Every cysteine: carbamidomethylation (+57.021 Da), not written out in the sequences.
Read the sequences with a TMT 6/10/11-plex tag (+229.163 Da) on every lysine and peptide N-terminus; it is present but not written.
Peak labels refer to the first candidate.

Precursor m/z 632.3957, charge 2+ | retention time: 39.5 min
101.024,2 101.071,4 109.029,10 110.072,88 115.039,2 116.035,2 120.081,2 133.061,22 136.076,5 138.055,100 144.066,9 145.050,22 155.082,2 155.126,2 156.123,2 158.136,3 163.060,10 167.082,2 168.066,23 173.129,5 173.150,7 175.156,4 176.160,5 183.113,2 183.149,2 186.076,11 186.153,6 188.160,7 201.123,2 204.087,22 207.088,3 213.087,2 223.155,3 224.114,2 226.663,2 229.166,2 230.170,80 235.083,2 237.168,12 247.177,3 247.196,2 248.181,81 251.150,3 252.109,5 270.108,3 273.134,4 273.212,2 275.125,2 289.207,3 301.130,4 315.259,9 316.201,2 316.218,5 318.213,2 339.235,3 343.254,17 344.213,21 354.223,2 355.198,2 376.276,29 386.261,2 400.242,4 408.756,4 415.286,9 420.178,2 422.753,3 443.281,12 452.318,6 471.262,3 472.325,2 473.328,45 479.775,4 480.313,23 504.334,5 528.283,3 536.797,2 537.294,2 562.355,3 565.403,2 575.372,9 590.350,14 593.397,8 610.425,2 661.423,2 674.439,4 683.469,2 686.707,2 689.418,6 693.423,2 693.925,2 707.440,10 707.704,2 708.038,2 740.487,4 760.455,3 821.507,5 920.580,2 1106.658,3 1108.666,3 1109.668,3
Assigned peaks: 101.07 (imm. Q), 120.08 (imm. F), 230.17 (cleaved tag), 316.22 (a(1)), 344.21 (b(1)), 376.28 (y(1)), 415.29 (a(2)), 443.28 (b(2)), 504.33 (y(2)), 562.36 (a(3)), 575.37 (y(3)), 590.35 (b(3)), 661.42 (a(4)), 674.44 (y(4)), 689.42 (b(4)), 760.46 (b(5)), 821.51 (y(5)), 920.58 (y(6))
Top candidate: NVFVAQK - 85%
Modifications: only the fixed ones; Precursor error: +1.3 ppm; Bonds covered: 6 of 6; Protein match: Collagen alpha-3(VI) chain (COL6A3, P12111); Position in protein: 1850-1856; Taxon: Homo sapiens; Order not shown by the fragments: none

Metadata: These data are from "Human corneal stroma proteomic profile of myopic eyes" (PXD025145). Origin (species): Homo sapiens. Conditions of this sample: run type: fraction series; material: corneal stroma tissue (surgical lenticule); clinical group: myopia; tmt channels: low myopia (3 pools) and high myopia (3 pools); fraction: fraction 14. Proteolysis was carried out with trypsin. MS instrument: Q Exactive | fragmentation: HCD.